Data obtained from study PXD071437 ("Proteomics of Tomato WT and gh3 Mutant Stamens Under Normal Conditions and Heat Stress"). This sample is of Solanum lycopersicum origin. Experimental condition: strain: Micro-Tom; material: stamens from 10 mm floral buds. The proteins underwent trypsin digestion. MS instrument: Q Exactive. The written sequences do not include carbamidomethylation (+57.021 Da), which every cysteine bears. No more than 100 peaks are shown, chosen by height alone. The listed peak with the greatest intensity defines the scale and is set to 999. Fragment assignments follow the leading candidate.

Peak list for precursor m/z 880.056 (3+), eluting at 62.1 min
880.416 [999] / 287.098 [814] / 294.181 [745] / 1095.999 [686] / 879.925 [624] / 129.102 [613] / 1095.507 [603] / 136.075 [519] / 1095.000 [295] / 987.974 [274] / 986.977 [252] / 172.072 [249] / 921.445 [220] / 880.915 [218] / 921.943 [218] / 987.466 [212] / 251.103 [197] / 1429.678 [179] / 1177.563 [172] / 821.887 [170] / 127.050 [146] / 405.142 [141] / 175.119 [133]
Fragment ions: [(294.181, "y2 +FK"), (921.445, "y16(2+)"), (1095.000, "y19(2+) +SEM"), (172.072, "b2 +GN"), (287.098, "b3 +D"), (129.102, "y1-H2O"), (251.103, "int YS"), (136.075, "Y immonium"), (921.943, "y16(2+) 13C"), (1095.507, "y19(2+) 13C")]
What it could be: {"GNDYSEMSLAYRPSHADATYDFK": "90%"}
Elemental formula: C115H164N30O40S
Share of listed intensity explained: 52%
Backbone bonds with an ion: 5 of 22